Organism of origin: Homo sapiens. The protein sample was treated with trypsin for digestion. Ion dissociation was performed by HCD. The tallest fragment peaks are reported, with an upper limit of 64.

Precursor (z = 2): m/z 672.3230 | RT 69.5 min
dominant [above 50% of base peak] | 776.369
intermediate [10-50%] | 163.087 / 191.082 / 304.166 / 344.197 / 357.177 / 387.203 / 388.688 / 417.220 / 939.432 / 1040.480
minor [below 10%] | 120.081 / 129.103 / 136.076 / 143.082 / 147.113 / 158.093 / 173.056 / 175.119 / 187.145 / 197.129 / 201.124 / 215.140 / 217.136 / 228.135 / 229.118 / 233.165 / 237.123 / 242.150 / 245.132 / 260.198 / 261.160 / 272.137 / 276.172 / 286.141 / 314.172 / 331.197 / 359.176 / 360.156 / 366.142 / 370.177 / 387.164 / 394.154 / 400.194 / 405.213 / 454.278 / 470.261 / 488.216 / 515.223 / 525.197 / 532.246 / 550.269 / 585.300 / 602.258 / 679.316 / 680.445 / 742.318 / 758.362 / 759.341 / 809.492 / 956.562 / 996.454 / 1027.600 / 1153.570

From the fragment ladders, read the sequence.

The precursor is at m/z 672.3230, its charge is 2+, and its neutral mass is 1342.631 Da.

With water plus a proton (19.018) as the starting point, the y ladder from the C-terminus reads:
y1 175.119: +156.101 = R
y3 417.220: +242.101 = a mass that would fit N + Q
y4 532.246: +115.026 = D
y5 679.316: +147.070 = F
y6 776.369: +97.053 = P
y7 939.432: +163.063 = Y
y8 1040.480: +101.048 = T
y9 1153.570: +113.090 = L/I
Last y ion to whole peptide (MH+): 190.07 = F with the terminal +43.01

b ladder, read from the N-terminal end, beginning with a proton (1.007):
b1 191.082: +190.075 = F with the terminal +43.01
b2 304.166: +113.084 = L/I
b3 405.213: +101.047 = T

That gives [Carbamyl]-FLTYPFD<242.101>R; these steps do not settle the rest. Any L could be I.

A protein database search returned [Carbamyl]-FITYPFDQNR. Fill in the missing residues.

242.101 = QN (calculated 242.102)
Calculated mass 1342.631 Da; observed 1342.631 Da.

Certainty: 0.99
Assignments: 120.081 -> Imm-F; 136.076 -> Imm-Y; 158.093 -> y1-NH3; 163.087 -> a1; 175.119 -> y1; 187.145 -> int IT-CO; 191.082 -> b1; 197.129 -> int IT-H2O; 215.140 -> int IT; 272.137 -> y2-NH3; 276.172 -> a2; 304.166 -> b2; 360.156 -> int PFD; 387.203 -> b3-H2O; 388.688 -> y6 2+; 400.194 -> y3-NH3; 405.213 -> b3; 417.220 -> y3; 488.216 -> int PFDQ; 515.223 -> y4-NH3; 532.246 -> y4; 550.269 -> b4-H2O; 602.258 -> int PFDQN; 679.316 -> y5; 758.362 -> y6-H2O; 759.341 -> y6-NH3; 776.369 -> y6; 939.432 -> y7; 1040.480 -> y8; 1153.570 -> y9